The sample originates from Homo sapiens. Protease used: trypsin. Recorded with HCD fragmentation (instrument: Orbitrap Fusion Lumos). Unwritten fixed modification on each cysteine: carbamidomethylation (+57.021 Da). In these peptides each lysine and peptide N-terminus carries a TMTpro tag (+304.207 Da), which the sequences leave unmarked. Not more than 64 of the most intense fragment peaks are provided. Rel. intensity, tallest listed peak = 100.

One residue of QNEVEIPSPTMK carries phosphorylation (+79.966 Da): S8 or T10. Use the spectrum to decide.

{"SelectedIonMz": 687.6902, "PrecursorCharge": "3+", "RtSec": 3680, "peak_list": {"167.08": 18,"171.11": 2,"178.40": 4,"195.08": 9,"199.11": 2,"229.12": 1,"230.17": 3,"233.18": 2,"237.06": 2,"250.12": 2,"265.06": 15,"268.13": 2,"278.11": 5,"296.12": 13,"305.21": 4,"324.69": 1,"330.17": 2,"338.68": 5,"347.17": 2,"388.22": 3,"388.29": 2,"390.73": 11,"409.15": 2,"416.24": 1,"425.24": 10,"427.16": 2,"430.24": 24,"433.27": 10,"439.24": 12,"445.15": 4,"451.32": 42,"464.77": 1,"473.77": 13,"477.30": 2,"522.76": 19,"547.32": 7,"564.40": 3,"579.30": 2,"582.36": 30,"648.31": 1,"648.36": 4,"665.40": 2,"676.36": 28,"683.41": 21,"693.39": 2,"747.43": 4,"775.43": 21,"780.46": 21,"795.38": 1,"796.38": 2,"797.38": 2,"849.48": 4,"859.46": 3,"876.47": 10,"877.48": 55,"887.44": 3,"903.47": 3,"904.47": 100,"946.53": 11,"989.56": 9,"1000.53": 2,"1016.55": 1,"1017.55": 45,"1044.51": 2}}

Agreement with y4^2+ at 390.73, y3 at 683.41 and y4 at 780.46 is found for S8 but not for T10. The position is S8, as in QNEVEIPS(+79.97)PTMK.

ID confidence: 0.99
Assignments:
171.11 int PT-CO
199.11 int PT
229.12 int EV
237.06 int PS(+79.97)-CO
265.06 int PS(+79.97)
305.21 tag ion
390.73 y4^2+
425.24 y5-H3PO4^2+
433.27 b1
451.32 y1
473.77 y6-H3PO4^2+
522.76 y6^2+
547.32 b2
579.30 y7^2+
582.36 y2
648.36 a3
665.40 y3-H2O
676.36 b3
683.41 y3
747.43 a4
775.43 b4
780.46 y4
849.48 y5-H3PO4
876.47 a5
887.44 b5-NH3
904.47 b5
946.53 y6-H3PO4
989.56 a6
1000.53 b6-NH3
1017.55 b6
1044.51 y6